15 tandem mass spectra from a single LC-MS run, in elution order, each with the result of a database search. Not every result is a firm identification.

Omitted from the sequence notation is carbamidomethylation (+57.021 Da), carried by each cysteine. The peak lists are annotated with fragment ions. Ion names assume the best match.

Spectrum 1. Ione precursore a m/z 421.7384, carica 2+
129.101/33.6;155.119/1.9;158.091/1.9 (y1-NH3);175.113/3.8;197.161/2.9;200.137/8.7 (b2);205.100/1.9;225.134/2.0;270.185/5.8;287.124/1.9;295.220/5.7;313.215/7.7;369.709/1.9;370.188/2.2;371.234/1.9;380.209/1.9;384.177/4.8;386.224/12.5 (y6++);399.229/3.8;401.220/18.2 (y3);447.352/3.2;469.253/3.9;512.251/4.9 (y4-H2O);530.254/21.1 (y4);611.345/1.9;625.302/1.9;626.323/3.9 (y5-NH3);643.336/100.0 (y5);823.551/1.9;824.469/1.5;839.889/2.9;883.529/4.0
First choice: AKLEPER
Certainty: leaning

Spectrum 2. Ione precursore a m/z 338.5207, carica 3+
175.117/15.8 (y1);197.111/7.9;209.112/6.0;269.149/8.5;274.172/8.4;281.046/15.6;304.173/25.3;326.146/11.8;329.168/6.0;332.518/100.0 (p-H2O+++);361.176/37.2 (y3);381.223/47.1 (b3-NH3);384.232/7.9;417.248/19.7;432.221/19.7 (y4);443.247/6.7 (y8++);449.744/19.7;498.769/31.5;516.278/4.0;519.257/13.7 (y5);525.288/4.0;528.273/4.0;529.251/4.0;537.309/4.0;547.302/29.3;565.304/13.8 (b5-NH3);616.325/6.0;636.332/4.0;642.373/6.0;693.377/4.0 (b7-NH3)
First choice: QLRPSAGER
Certainty: confident
Modifications: none
Matched intensity: 53%
Bonds covered: 5 of 8
From protein: Sodium/mannose cotransporter SLC5A10 (Slc5a10, Q5SWY8)
Residues: 399-407

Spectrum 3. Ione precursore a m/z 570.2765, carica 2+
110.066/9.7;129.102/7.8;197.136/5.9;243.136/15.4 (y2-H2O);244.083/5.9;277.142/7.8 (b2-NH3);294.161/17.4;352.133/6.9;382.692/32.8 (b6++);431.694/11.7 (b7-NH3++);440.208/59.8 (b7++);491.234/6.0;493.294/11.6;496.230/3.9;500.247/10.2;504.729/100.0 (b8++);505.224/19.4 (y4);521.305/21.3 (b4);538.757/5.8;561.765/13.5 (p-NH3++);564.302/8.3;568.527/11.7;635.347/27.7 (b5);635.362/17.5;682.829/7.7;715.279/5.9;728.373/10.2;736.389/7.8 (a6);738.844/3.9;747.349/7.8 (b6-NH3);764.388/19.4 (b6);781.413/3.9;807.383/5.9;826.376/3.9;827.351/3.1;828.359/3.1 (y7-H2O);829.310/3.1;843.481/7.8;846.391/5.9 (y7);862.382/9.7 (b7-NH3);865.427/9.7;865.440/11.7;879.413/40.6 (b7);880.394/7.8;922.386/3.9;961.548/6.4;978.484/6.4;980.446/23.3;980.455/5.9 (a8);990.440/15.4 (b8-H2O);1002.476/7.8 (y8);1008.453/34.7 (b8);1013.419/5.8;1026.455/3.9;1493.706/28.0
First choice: HRQVNEDEL
Certainty: confident
Modifications: none
Matched intensity: 62%
Bonds covered: 7 of 8
From protein: Sodium/potassium-transporting ATPase subunit gamma (Fxyd2, Q04646)
Residues: 62-70

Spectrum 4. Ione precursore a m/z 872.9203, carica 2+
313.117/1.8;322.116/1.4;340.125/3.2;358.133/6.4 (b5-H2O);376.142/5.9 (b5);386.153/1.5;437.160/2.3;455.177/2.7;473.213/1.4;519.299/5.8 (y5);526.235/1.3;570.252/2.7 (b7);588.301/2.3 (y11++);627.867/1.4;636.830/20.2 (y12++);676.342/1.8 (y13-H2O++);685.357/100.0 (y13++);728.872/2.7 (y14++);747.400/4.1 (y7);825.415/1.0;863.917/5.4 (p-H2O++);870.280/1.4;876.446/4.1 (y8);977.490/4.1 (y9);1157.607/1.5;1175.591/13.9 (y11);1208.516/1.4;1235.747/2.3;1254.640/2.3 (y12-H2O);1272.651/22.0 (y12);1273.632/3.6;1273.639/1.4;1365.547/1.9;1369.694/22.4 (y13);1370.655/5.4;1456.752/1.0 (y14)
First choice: SGSGSPPPTTEEVAATTR
Certainty: fairly confident
Modifications: none
Matched intensity: 86%
Bonds covered: 8 of 17
From protein: Sodium/glucose cotransporter 2 (Slc5a2, Q923I7)
Residues: 619-636

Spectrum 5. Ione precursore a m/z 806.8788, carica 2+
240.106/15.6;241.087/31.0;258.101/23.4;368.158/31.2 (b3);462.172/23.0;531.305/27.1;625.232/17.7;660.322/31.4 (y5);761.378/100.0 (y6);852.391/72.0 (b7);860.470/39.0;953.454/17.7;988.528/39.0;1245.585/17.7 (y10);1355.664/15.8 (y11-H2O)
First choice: [Gln->pyro-Glu]-QQQEQQVTEENLR
Certainty: fairly confident
Modifications: cyclisation to pyroglutamate on the N-terminus
Matched intensity: 53%
Bonds covered: 3 of 12
From protein: Plasmalemma vesicle-associated protein (Plvap, Q91VC4)
Residues: 206-218

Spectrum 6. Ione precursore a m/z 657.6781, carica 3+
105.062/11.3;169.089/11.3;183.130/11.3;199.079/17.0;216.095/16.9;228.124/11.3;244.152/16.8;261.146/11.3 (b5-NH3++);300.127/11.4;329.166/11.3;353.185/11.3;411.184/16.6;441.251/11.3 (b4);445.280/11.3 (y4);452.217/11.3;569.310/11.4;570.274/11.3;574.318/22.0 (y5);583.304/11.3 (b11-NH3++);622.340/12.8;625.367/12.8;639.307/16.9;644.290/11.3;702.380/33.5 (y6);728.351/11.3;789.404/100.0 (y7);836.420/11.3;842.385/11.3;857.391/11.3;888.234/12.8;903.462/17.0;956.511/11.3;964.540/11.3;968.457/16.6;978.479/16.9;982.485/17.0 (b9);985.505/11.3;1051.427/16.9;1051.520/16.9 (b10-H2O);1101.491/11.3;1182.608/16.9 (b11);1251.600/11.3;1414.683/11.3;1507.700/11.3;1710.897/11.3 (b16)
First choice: LNGRPISEDSLSQEALNK
Certainty: fairly confident
Modifications: none
Matched intensity: 37%
Bonds covered: 7 of 17
From protein: Solute carrier family 22 member 7 (Slc22a7, Q91WU2)
Residues: 302-319

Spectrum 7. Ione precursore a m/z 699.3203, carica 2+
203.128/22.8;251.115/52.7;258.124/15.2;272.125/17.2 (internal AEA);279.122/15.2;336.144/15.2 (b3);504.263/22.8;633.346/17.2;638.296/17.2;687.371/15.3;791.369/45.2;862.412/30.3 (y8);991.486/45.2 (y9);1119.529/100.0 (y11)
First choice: FMGAEASAESIER
Certainty: fairly confident
Modifications: none
Matched intensity: 48%
Bonds covered: 4 of 12
From protein: Amino acid transporter heavy chain SLC3A1 (Slc3a1, Q91WV7)
Residues: 379-391

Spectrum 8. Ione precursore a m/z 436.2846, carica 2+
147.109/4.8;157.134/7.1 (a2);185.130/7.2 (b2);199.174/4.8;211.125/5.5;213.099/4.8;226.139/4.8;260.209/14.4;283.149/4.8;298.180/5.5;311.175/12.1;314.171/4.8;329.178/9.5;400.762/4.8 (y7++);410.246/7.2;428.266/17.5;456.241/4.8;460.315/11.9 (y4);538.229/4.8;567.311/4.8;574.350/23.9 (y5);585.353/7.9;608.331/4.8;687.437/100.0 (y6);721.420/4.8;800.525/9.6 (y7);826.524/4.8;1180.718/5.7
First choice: ALINTVLK
Certainty: confident
Modifications: none
Matched intensity: 53%
Bonds covered: 4 of 7

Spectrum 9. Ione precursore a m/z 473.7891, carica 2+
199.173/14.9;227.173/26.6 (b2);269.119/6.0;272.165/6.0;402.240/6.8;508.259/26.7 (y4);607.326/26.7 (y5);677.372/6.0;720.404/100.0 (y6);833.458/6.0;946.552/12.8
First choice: LILVGFER
Certainty: fairly confident
Modifications: none
Matched intensity: 75%
Bonds covered: 3 of 7
From protein: Unconventional myosin-VIIb (Myo7b, Q99MZ6)
Residues: 808-815

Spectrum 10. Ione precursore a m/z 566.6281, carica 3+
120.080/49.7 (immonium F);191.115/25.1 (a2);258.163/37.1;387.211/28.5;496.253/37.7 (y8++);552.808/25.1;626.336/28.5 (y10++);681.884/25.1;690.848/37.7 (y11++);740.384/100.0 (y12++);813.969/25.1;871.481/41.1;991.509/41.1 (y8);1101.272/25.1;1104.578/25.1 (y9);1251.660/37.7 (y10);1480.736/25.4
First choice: AFVEFLTDEIKEEK
Certainty: fairly confident
Modifications: none
Matched intensity: 62%
Bonds covered: 5 of 13
From protein: Complement component 1 Q subcomponent-binding protein, mitochondrial (C1qbp, O35658)
Residues: 78-91

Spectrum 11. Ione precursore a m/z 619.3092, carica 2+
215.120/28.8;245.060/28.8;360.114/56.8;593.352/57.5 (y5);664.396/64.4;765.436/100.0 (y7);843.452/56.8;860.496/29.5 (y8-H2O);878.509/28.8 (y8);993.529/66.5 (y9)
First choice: DEDLTAFLASR
Certainty: fairly confident
Modifications: none
Matched intensity: 55%
Bonds covered: 4 of 10
From protein: Protein amnionless (Amn, Q99JB7)
Residues: 176-186

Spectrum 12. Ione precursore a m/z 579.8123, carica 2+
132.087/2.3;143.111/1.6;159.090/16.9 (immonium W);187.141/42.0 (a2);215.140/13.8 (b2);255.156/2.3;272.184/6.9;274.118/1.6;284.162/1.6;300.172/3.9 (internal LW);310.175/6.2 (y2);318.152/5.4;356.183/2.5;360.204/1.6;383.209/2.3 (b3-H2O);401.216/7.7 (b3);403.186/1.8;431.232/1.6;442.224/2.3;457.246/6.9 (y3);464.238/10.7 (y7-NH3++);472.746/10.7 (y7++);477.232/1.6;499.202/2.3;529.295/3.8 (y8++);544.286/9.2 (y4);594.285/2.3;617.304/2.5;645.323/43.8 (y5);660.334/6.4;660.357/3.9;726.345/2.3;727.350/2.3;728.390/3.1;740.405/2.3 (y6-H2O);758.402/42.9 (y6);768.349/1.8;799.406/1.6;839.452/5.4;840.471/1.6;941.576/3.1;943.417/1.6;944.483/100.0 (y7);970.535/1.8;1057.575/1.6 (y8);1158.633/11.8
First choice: TLWITSFYK
Certainty: confident
Modifications: none
Matched intensity: 79%
Bonds covered: 7 of 8
From protein: Amino acid transporter heavy chain SLC3A1 (Slc3a1, Q91WV7)
Residues: 158-166

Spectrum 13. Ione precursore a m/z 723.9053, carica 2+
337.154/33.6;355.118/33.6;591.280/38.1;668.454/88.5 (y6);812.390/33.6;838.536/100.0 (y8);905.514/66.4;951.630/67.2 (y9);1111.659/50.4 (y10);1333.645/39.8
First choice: TSFCLGLPLLLGR
Certainty: fairly confident
Modifications: only the fixed ones
Matched intensity: 56%
Bonds covered: 4 of 12
From protein: Exocyst complex component 3-like 2 (Exoc3l2, D3YUP5)
Residues: 747-759

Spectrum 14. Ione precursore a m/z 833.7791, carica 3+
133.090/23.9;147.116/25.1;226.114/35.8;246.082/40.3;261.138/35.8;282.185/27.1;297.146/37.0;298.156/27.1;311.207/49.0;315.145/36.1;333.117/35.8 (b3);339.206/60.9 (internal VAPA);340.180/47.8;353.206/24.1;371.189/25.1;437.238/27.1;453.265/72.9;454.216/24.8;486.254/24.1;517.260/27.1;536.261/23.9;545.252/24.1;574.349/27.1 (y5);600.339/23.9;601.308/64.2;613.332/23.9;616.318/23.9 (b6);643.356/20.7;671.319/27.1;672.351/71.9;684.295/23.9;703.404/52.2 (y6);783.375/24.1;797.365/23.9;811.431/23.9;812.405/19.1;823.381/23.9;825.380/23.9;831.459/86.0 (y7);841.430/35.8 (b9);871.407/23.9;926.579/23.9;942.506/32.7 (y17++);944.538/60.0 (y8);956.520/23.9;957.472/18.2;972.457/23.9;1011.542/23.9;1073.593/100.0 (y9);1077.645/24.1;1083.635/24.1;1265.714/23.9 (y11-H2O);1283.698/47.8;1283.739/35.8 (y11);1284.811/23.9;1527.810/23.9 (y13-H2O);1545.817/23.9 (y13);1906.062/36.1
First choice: MNSIVAPAGIFDPLELQELNSLK
Certainty: fairly confident
Modifications: none
Matched intensity: 32%
Bonds covered: 10 of 22
From protein: Solute carrier family 22 member 4 (Slc22a4, Q9Z306)
Residues: 303-325

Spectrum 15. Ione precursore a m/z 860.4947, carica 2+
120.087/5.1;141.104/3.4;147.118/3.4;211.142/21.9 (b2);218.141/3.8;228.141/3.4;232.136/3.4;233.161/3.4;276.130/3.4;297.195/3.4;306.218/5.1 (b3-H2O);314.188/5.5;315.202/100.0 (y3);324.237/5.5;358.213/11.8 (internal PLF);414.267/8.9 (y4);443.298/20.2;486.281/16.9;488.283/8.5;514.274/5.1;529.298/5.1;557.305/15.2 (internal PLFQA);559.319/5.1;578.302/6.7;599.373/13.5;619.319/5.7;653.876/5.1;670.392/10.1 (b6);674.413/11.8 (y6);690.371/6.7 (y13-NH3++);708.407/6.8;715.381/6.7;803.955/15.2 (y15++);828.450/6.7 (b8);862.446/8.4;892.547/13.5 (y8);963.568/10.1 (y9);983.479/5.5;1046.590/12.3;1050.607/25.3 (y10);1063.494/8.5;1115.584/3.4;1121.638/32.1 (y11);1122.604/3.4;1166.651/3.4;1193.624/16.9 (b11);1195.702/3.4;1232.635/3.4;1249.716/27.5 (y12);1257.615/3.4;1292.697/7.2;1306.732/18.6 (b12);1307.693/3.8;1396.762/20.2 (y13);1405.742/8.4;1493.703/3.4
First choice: LPLFQASAFAFLVPAK
Certainty: confident
Modifications: none
Matched intensity: 62%
Bonds covered: 12 of 15
From protein: Solute carrier family 23 member 1 (Slc23a1, Q9Z2J0)
Residues: 111-126

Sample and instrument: The sample under study is from Mus musculus. Sample conditions: material: kidney. Digestion was done with trypsin. Spectra from TripleTOF 5600.